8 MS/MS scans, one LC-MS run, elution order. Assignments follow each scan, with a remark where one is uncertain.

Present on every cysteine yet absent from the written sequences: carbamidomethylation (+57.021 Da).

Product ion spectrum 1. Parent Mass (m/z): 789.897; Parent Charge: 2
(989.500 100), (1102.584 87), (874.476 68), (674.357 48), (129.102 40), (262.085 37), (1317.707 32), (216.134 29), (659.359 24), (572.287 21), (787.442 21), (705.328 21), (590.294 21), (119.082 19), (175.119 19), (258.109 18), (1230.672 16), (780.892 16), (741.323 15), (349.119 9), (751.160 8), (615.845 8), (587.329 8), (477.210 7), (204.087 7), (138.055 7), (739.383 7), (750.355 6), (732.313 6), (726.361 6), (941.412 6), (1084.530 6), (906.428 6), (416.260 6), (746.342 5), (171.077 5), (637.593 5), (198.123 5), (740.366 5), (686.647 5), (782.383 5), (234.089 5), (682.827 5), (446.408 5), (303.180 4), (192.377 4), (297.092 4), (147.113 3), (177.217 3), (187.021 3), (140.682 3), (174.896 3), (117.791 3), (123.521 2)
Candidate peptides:
- TCSKLDSISGNLQR	almost certain
Bond coverage: 12 of 13; Protein's organism: Homo sapiens; Observed mass: 1577.779 Da
Assigned peaks:
175.119: y1
198.123: int SK-H2O
216.134: int SK
234.089: a2
262.085: b2
303.180: y2
349.119: b3
416.260: y3
477.210: b4
572.287: b5-H2O
587.329: y5
590.294: b5
615.845: y11 2+
659.359: y12 2+
674.357: y6
705.328: b6
739.383: y13 2+
780.892: parent-H2O 2+
787.442: y7
874.476: y8
989.500: y9
1102.584: y10
1230.672: y11
1317.707: y12

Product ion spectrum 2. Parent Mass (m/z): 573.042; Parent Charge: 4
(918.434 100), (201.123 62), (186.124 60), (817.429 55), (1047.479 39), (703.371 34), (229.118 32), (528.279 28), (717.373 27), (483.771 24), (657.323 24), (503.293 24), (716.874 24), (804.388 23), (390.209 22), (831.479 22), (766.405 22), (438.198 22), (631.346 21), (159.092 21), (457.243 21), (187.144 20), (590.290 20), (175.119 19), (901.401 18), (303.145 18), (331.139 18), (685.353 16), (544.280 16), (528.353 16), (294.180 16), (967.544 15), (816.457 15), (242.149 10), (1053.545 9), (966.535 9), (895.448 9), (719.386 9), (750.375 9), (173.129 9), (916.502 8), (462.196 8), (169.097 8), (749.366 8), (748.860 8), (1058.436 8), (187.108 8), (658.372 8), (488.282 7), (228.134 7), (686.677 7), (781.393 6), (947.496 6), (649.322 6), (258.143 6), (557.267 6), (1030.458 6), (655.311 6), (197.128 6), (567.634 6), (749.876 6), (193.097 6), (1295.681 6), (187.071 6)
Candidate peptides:
- NVEGVEEVHELHVWQLAGSR with an M+1 precursor	highly likely
Bond coverage: 14 of 19; Protein's organism: Homo sapiens; Observed mass: 2288.139 Da (M+1 peak)
Assigned peaks:
159.092: immonium W
175.119: y1
186.124: a2
242.149: int LAG
390.209: y4
503.293: y5
544.280: y19 4+
631.346: y6
649.322: y17 3+
657.323: b17 3+
716.874: y12 2+
717.373: y12 2+ 13C
766.405: y13 2+
817.429: y7
895.448: y15 2+
916.502: y8
1053.545: y9
1295.681: y11

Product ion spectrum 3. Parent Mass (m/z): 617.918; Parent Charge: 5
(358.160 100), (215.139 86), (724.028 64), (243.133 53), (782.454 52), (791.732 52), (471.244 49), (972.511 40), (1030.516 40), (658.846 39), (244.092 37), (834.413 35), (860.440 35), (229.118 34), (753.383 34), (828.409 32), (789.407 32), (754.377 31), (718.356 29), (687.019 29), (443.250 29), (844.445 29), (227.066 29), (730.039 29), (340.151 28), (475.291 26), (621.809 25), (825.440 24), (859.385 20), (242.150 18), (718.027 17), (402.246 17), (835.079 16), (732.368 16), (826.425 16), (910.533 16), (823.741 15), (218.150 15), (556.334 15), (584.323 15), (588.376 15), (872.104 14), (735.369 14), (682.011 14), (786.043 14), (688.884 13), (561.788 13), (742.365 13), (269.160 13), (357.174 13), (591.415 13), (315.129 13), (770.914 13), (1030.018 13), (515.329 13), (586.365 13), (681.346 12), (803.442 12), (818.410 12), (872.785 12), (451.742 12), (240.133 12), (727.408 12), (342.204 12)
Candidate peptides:
- LEDLLQDAQDEKEQLNEYKGHLSGLAK with an M+1 precursor	highly likely
Bond coverage: 14 of 26; Protein's organism: Homo sapiens; Observed mass: 3084.554 Da (M+1 peak)
Assigned peaks:
215.139: a2
218.150: y2
229.118: int DL
242.150: int LQ
243.133: b2
244.092: int QD
315.129: int QDA
340.151: b3-H2O
342.204: int DLL
357.174: int LQD
358.160: b3
443.250: a4
471.244: b4
475.291: y5
556.334: a5
584.323: b5
588.376: y6
658.846: y12 2+
687.019: y18 3+
753.383: y20 3+
770.914: y14-NH3 2+
782.454: y8
791.732: y21 3+
834.413: y22 3+
872.104: y23 3+
910.533: y9
972.511: y17 2+
1030.018: y18 2+
1030.516: y18 2+ 13C

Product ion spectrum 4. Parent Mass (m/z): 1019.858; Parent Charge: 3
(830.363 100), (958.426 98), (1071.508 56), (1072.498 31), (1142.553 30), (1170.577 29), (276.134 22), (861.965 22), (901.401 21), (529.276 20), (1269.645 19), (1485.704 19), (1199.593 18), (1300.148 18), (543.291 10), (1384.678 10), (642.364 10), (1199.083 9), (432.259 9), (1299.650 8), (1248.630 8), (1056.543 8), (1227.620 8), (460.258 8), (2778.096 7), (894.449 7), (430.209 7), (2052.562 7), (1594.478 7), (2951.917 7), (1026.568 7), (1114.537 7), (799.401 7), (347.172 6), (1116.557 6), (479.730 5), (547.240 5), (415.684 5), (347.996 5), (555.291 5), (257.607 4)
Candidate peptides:
- FGAALTVLGDVNGDKLTDVVIGAPGEEENR with an M+1 precursor	highly likely
Bond coverage: 16 of 29; Protein's organism: Homo sapiens; Observed mass: 3056.552 Da (M+1 peak)
Assigned peaks:
276.134: b3
347.172: b4
415.684: y7 2+
432.259: a5
460.258: b5
543.291: b6-H2O
547.240: y4
642.364: b7-H2O
830.363: y7
894.449: b18 2+
901.401: y8
958.426: y9
1026.568: b11-H2O
1056.543: y20 2+
1071.508: y10
1142.553: y22 2+
1170.577: y11
1199.083: y23 2+
1199.593: y23 2+ 13C
1248.630: y24 2+
1269.645: y12
1384.678: y13
1485.704: y14

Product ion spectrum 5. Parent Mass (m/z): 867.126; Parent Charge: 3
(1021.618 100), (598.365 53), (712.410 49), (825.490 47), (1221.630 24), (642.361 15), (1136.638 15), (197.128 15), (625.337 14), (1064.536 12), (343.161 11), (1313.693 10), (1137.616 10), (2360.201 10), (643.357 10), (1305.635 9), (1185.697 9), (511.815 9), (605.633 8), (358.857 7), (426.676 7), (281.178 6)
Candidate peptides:
- FGNPLLVQDVESYDPVLNPVLNR with an M+1 precursor	highly likely
Bond coverage: 6 of 22; Protein's organism: Homo sapiens; Observed mass: 2598.356 Da (M+1 peak)
Assigned peaks:
197.128: int PV
343.161: int VQD
598.365: y5
625.337: b6-NH3
642.361: b6
712.410: y6
825.490: y7
1021.618: y9
1136.638: y10

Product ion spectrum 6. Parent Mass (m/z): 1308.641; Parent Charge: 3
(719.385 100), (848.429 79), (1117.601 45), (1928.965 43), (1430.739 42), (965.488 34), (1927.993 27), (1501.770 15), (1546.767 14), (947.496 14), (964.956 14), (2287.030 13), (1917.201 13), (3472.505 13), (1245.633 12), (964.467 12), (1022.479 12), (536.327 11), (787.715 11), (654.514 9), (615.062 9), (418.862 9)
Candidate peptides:
- ALCGFTEAAAQAAYLVGVSDPNSQAGQQGLVEPTQFAR with an M+1 precursor	about even
Observed mass: 3922.901 Da (M+1 peak)
Assigned peaks:
719.385: y6
848.429: y7
947.496: y8
1117.601: y10
1430.739: y13
1501.770: y14

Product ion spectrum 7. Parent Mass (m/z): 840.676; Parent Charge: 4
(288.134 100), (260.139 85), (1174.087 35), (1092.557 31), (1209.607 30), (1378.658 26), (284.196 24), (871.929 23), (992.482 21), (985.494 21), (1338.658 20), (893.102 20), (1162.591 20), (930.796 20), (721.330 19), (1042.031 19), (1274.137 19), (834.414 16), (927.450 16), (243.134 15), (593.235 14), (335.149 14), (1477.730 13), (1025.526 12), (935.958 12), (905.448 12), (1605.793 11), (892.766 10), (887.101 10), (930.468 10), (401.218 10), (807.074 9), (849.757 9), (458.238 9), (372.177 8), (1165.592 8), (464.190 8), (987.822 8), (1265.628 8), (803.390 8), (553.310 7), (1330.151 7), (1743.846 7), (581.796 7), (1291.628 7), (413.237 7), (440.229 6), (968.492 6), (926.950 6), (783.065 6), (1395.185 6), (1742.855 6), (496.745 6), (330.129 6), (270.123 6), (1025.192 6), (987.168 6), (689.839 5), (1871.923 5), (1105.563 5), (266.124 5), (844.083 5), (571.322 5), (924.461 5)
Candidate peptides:
- TWLGLLEEAYTLVQHQVSEGLSALKEECR	almost certain
Bond coverage: 26 of 28; Protein's organism: Homo sapiens; Observed mass: 3358.675 Da
Assigned peaks:
243.134: int LE
260.139: a2
266.124: int QH
270.123: b2-H2O
284.196: int LGL
288.134: b2
330.129: int EEA
335.149: y2
372.177: int LEE
401.218: b3
413.237: int GLLE
440.229: b4-H2O
458.238: b4
464.190: y3
496.745: y8 2+
553.310: b5-H2O
571.322: b5
581.796: y10 2+
593.235: y4
689.839: y12 2+
721.330: y5
783.065: y20 3+
803.390: y14 2+
834.414: y6
849.757: y22 3+
871.929: y15 2+
892.766: y23 3+
893.102: y23 3+ 13C
905.448: y7
926.950: y16-H2O 2+
927.450: y16-NH3 2+
930.468: y24 3+
930.796: y24 3+ 13C
935.958: y16 2+
985.494: y17 2+
987.168: y26 3+
992.482: y8
1042.031: y18 2+
1092.557: y19 2+
1105.563: y9
1162.591: y10
1165.592: y20-NH3 2+
1174.087: y20 2+
1209.607: y21 2+
1265.628: y22-NH3 2+
1274.137: y22 2+
1291.628: y11
1330.151: y23-NH3 2+
1338.658: y23 2+
1378.658: y12
1395.185: y24 2+
1477.730: y13
1605.793: y14
1742.855: y15
1743.846: y15 13C

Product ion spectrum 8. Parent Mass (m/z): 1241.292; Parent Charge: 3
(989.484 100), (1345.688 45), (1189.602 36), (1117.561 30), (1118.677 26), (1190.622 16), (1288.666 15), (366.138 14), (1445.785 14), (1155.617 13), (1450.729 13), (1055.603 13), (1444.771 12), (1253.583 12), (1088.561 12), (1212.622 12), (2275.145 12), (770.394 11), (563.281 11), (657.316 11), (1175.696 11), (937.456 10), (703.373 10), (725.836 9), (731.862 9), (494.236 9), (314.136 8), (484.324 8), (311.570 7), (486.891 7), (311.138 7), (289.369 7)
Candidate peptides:
- YFPETWIWDLVVVN[Deamidated]SAGVAEVGVTVPDTITEWK	more likely than not
- YFPETWIWDLVVVNSAGVAEVGVTVPDTITEWK with an M+1 precursor	less likely
The 1 Da shift has two readings: isotope or deamidation.
Protein's organism: Homo sapiens; Observed mass: 3720.854 Da
Assigned peaks under the best match:
311.138: b2
314.136: int PDT
563.281: y4
937.456: b7
989.484: y8
1088.561: y9
1189.602: y10
1288.666: y11
1345.688: y12
1444.771: y13
1445.785: y13 13C
1450.729: b11

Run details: Organism: Homo sapiens. The study asks which proteins human primary monocyte-derived macrophages secrete in extracellular vesicles during influenza A virus infection. Vesicles were isolated from macrophage culture supernatants and analysed by LC-MS/MS. Experimental condition: material: extracellular vesicles from monocyte-derived macrophages. Digestion: trypsin. Fragment ions were generated by HCD.